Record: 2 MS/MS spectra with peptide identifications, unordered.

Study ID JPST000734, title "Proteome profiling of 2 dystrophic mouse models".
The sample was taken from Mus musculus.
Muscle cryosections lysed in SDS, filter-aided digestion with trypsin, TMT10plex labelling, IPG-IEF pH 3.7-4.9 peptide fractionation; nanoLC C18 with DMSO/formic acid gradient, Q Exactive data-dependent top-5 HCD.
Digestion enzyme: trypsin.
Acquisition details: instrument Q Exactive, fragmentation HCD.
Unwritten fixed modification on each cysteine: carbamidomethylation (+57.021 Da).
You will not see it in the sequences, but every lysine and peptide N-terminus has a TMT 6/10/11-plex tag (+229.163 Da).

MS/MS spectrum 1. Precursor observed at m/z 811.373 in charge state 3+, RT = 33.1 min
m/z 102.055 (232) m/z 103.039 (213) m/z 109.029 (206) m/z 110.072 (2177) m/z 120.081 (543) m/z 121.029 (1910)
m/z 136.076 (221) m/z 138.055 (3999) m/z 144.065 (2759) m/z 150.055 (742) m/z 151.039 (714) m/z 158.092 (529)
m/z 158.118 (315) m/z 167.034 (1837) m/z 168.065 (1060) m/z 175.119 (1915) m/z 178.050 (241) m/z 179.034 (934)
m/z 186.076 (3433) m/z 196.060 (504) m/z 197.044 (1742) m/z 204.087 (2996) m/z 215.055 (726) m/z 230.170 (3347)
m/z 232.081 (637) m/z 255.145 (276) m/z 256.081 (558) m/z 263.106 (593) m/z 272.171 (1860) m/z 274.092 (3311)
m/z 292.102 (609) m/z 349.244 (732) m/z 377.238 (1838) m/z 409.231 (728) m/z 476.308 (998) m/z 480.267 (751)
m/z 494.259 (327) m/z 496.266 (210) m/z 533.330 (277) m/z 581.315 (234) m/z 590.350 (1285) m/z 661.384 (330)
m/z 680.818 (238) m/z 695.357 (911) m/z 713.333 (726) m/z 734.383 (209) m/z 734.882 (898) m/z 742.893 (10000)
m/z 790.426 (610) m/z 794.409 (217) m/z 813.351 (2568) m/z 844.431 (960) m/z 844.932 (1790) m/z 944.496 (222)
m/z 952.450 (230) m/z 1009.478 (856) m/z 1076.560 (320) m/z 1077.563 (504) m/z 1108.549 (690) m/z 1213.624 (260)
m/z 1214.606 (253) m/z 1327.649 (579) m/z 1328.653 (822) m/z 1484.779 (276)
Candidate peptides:
1. FVGGAENT[+947.3230]AHPR	very likely
Modified residues: O-linked sugar of composition HexNAc1Hex1NeuAc2 on T8
Formula: C98[13C]4H159N22[15N]O45
Source protein: Insulin-like growth factor-binding protein 5 (Igfbp5, Q07079)
Residues: 164-175
Stretches of unproven order: none
Labelled peaks:
E immonium 102.055
H immonium 110.072
F immonium 120.081
ox HexNAc fragment 138.055
ox HexNAc fragment 144.065
y1-17 158.092
ox HexNAc-2H2O 168.065
y1 175.119
ox HexNAc-H2O 186.076
ox HexNAc 204.087
tag ion 230.170
y2-17 255.145
y2 272.171
ox NeuAc-H2O 274.092
ox NeuAc 292.102
a1 349.244
b1 377.238
y3 409.231
b2 476.308
y4 480.267
b3 533.330
y5 581.315
b4 590.350
b5 661.384
y6 695.357
Y0^2+ 742.893
b6 790.426
Y1^2+ 844.431
Y1^2+ iso1 844.932
y9 952.450
y10 1009.478
b9 1076.560
y11 1108.549
b10 1213.624
Y0 1484.779

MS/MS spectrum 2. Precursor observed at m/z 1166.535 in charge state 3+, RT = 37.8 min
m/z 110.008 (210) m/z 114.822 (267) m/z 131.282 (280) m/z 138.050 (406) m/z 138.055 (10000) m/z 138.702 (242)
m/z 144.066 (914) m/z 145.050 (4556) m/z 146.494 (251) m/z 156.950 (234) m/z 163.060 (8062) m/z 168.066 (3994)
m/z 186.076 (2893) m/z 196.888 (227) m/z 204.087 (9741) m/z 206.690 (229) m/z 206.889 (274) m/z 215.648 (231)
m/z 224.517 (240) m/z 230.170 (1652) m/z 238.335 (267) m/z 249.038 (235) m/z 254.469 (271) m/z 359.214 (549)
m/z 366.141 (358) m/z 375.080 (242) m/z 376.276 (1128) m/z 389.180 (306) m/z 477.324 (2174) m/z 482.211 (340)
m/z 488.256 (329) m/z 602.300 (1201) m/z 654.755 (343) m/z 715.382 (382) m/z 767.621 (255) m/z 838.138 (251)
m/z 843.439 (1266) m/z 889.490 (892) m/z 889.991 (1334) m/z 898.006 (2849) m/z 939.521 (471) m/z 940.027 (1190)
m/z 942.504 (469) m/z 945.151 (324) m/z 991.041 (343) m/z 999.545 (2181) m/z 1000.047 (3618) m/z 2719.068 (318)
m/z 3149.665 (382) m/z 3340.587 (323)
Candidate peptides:
1. EENLQVYN[+1702.5813]VTK	very likely
Modified residues: an N-glycan of composition HexNAc2Hex8 on N8
Formula: C138[13C]8H239N19[15N]2O75
Source protein: Triadin (Trdn, E9Q9K5)
Residues: 577-587
Stretches of unproven order: Y7-V9
Labelled peaks:
ox HexNAc fragment 138.055
ox HexNAc fragment 144.066
ox HexNAc-2H2O 168.066
ox HexNAc-H2O 186.076
ox HexNAc 204.087
tag ion 230.170
b1 359.214
ox HexHexNAc 366.141
y1 376.276
y2 477.324
b2 488.256
b3 602.300
b4 715.382
b5 843.439
Y0^2+ 898.006
b6 942.504
Y1^2+ 999.545
Y1^2+ iso1 1000.047